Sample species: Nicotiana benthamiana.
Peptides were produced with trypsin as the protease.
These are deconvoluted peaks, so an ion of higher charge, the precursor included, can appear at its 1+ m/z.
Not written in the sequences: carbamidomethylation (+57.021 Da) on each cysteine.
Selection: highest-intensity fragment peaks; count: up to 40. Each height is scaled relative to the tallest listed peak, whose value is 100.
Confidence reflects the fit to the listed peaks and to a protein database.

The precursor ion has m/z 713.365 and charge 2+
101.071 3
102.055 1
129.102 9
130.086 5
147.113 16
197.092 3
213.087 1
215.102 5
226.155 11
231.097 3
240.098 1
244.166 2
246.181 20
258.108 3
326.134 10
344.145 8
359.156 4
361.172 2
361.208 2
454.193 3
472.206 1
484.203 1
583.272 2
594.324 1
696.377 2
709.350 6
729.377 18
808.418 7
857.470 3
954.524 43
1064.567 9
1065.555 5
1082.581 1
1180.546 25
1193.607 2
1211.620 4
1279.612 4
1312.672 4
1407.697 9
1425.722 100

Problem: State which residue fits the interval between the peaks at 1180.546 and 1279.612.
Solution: For a gap of 99.066, the match is valine (V), with residue mass 99.068.

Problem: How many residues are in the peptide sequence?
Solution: It contains 13 residues.

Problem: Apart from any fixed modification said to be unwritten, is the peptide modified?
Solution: Yes. Modification(s): acetylation on the N-terminus.

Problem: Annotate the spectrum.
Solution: y_1 (147.11) | y_2 (246.18) | y_3 (361.21) | y_7 (729.38) | y_8 (857.47) | y_9 (954.52) | y_10 (1082.58) | y_11 (1211.62) | y_12 (1312.67) | b_2 (215.10) | b_3 (344.15) | b_4 (472.21) | b_11 (1180.55) | b_12 (1279.61) | y_1-H2O (129.10) | y_1-NH3 (130.09) | y_10-H2O (1064.57) | y_10-NH3 (1065.56) | y_11-H2O (1193.61) | b_2-H2O (197.09) | b_3-H2O (326.13) | b_4-H2O (454.19) | parent (1425.72) | internal-TE-H2O (213.09) | internal-PK (226.16) | internal-TE (231.10) | internal-EQ-H2O (240.10) | internal-EQ (258.11) | internal-TEQ (359.16) | internal-PAAED (484.20) | internal-PAAEDV (583.27) | internal-PKPAAE (594.32) | Imm-Q (101.07) | Imm-E (102.06)

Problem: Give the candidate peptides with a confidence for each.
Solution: (+42.01)-ATEQPKPAAEDVK (prob. 0.99)

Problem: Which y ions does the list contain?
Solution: y1, y2, y3, y7, y8, y9, y10, y11 and y12.

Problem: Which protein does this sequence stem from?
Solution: 26S proteasome complex subunit SEM1 (LOC104226646, A0A1U7WQL9, Nicotiana sylvestris), residues 2 to 14.

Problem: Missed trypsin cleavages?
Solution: No, none.